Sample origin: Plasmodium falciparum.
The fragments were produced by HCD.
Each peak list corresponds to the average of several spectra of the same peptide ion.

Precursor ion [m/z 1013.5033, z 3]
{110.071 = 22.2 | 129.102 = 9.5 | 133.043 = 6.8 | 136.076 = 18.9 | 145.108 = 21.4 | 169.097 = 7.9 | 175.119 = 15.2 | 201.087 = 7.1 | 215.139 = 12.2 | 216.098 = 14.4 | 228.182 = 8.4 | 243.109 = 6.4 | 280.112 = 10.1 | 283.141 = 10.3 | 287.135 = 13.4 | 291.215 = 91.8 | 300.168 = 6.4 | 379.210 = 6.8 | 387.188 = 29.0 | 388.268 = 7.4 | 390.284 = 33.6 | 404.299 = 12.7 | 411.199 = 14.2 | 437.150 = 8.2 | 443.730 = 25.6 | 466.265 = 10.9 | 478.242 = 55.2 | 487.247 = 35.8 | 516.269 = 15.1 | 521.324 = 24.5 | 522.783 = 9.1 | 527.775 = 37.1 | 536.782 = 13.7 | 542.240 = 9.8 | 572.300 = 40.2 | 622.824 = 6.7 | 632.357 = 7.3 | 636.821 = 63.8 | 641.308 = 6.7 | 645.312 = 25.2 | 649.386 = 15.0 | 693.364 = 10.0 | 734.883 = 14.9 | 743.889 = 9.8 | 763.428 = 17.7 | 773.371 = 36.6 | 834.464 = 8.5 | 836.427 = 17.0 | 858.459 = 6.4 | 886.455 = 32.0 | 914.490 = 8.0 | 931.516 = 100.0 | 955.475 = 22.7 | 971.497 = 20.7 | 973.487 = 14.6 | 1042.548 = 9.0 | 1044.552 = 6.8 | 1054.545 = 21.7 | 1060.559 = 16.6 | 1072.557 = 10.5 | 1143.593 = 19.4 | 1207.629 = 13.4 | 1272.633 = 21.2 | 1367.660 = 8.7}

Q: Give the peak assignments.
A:
m/z 110.071: H immonium
m/z 133.043: C(cam) immonium
m/z 136.076: Y immonium
m/z 145.108: intact tag
m/z 169.097: int PA
m/z 201.087: int AE
m/z 215.139: int IT
m/z 216.098: int TN
m/z 243.109: int NQ
m/z 283.141: int PAN
m/z 287.135: int TNA
m/z 291.215: y1
m/z 379.210: b2
m/z 387.188: b5++
m/z 390.284: y2
m/z 411.199: int PANQ
m/z 437.150: int C[Carbamidomethyl]FE
m/z 443.730: b6++
m/z 466.265: y7++
m/z 478.242: b7-H2O++
m/z 487.247: b7++
m/z 516.269: b3
m/z 521.324: y3
m/z 527.775: b8-H2O++
m/z 536.782: b8++
m/z 542.240: int PANQM
m/z 572.300: b9++
m/z 632.357: y4-NH3
m/z 636.821: b10++
m/z 641.308: int PANQMV
m/z 645.312: b4
m/z 649.386: y4
m/z 693.364: b11++
m/z 734.883: b12-H2O++
m/z 743.889: b12++
m/z 763.428: y5
m/z 773.371: b5
m/z 834.464: y6
m/z 836.427: b14++
m/z 858.459: a6
m/z 886.455: b6
m/z 914.490: y7-NH3
m/z 931.516: y7
m/z 955.475: b7-H2O
m/z 973.487: b7
m/z 1042.548: y8-H2O
m/z 1044.552: a8
m/z 1054.545: b8-H2O
m/z 1060.559: y8
m/z 1072.557: b8
m/z 1143.593: b9
m/z 1207.629: y9
m/z 1272.633: b10
m/z 1367.660: y10

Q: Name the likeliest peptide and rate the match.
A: [iTRAQ4plex]-AYHEQLSVAEITNAC[Carbamidomethyl]FEPANQMVK[iTRAQ4plex] (prob. 99%)

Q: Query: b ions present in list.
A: b2, b3, b4, b5, b6, b7, b8, b9, b10, b11, b12 and b14.

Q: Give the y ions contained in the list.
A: y1, y2, y3, y4, y5, y6, y7, y8, y9 and y10.